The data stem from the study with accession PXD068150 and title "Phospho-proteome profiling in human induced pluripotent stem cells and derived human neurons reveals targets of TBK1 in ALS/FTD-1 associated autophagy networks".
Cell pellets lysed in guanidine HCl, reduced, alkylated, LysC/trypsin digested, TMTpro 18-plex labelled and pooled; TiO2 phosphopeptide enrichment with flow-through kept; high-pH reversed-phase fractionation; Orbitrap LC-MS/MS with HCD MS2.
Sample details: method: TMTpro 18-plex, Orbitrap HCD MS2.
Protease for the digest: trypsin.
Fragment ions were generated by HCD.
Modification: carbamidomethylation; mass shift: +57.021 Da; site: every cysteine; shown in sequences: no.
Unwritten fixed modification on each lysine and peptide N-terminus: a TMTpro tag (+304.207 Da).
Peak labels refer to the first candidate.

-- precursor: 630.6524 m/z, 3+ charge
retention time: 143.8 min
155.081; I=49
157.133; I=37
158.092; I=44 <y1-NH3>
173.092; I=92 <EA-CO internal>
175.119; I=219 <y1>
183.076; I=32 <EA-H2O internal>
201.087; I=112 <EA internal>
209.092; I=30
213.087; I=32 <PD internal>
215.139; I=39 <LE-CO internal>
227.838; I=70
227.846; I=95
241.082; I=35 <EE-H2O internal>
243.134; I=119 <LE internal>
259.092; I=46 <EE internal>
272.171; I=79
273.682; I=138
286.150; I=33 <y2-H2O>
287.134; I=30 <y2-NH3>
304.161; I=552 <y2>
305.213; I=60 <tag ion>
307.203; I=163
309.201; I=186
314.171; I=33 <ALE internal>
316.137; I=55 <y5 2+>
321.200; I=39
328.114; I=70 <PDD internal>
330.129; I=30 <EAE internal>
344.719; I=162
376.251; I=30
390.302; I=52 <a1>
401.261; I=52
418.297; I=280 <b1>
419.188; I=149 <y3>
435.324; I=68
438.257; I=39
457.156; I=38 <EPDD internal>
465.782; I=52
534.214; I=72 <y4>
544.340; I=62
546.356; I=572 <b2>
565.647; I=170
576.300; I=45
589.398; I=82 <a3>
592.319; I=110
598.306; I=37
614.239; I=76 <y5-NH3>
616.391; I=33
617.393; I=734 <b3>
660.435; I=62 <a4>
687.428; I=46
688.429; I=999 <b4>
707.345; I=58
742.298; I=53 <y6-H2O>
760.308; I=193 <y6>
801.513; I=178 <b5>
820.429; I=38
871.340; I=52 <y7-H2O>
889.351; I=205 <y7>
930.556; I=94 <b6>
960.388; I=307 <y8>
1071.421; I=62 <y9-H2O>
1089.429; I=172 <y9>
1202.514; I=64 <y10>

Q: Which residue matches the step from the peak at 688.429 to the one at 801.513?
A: Observed 113.084, residue mass 113.084, matched to leucine or isoleucine (L/I).

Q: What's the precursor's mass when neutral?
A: Computed: 1888.935 Da. Method: (m/z − 1.00728) × 3.

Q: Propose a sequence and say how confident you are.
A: LQAALEAEEPDDER
Estimated probability: 99%